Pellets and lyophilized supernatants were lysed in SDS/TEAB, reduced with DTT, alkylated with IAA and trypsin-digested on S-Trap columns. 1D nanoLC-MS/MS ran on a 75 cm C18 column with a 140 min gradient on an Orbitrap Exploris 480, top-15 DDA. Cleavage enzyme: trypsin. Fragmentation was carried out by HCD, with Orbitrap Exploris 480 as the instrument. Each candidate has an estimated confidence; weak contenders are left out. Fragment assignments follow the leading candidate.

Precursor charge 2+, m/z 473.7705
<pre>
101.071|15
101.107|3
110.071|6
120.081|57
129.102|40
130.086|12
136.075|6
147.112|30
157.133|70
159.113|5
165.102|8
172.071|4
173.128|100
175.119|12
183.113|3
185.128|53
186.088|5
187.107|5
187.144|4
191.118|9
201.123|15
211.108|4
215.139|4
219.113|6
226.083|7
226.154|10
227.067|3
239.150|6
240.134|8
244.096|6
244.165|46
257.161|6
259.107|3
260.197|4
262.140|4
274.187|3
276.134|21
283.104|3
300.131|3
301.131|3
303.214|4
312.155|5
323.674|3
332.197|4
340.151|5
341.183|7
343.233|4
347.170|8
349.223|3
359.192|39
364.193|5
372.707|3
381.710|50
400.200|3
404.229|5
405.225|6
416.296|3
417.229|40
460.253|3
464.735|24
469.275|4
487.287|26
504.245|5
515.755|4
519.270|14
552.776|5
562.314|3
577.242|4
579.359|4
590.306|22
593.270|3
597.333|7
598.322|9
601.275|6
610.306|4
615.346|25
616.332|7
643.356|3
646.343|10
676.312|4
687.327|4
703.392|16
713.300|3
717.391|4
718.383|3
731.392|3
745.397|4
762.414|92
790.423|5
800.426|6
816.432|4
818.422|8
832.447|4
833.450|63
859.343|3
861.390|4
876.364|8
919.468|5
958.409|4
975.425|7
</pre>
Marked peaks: y1 +K = 147.112, y2 +D = 262.140, y3 +P = 359.192, y4 +K = 487.287, y5 +Q = 615.346, y6 +F = 762.414, y6(2+) = 381.710, y7 +A = 833.450, y7(2+) = 417.229, b2 +LA = 185.128, b3 +F = 332.197, b4 +Q = 460.253, b7 +KPD = 800.426, y1-H2O = 129.102, y1-NH3 = 130.086, y3-H2O = 341.183, y4-H2O = 469.275, y5-H2O = 597.333, y5-NH3 = 598.322, y6-H2O(2+) = 372.707, a2 = 157.133, internal-AF-CO = 191.118, internal-AF = 219.113, internal-KP = 226.154, internal-QK = 257.161, internal-FQ = 276.134, internal-AFQ = 347.170, internal-FQK = 404.229, immonium Q = 101.071, immonium K = 101.107, immonium F = 120.081
Assignment: LAFQKPDK
Certainty: 0.99
Other contenders: -
Modifications: none
Molecular formula: C44H71N11O12
Precursor mass error: -2.0 ppm
Share of listed intensity explained: 58%
Cleavages seen: 7 of 7
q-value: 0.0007
Precursor neutral mass: 945.526 Da
Peptide ends: one end was not made by the enzyme